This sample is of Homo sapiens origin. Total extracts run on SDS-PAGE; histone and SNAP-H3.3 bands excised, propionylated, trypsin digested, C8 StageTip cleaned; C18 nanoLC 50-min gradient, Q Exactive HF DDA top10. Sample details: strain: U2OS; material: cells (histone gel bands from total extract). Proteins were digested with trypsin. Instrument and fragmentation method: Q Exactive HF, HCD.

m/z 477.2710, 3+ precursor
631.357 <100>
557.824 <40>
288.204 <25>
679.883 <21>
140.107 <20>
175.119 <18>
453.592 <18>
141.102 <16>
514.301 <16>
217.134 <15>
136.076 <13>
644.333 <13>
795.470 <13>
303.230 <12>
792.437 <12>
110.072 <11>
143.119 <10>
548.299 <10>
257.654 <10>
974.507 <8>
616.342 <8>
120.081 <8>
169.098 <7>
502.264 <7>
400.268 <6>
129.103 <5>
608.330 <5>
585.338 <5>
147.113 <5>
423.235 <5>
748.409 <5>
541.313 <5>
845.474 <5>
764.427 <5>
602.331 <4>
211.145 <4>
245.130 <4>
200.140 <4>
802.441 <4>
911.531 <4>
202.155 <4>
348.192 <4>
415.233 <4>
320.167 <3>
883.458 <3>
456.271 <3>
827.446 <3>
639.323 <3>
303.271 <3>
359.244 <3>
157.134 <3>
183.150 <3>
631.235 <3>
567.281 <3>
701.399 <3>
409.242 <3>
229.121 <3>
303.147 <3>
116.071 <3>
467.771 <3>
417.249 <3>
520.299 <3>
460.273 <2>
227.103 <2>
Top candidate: APFYRPLAPELR
Certainty: 0.99
Mods: none; Formula: C68H104N18O16; Explained intensity: 61%; Source protein: RCC1 domain-containing protein 1 (RCCD1, A6NED2); Measured neutral mass: 1428.791 Da; Residues the ladder does not order: Y4-R5, P6-L7
Identified fragments: imm F 120.081; imm Y 136.076; a2 141.102; b2 169.098; y1 175.119; int. PL-CO 183.150; int. PL 211.145; int. PF-CO 217.134; int. PE 227.103; int. PF 245.130; y4 2+ 257.654; y2 288.204; y3 417.249; b7 2+ 423.235; y11 3+ 453.592; y4 514.301; y9 2+ 557.824; y5 585.338; y10 2+ 631.357; y11 2+ 679.883; y7 795.470; b7 845.474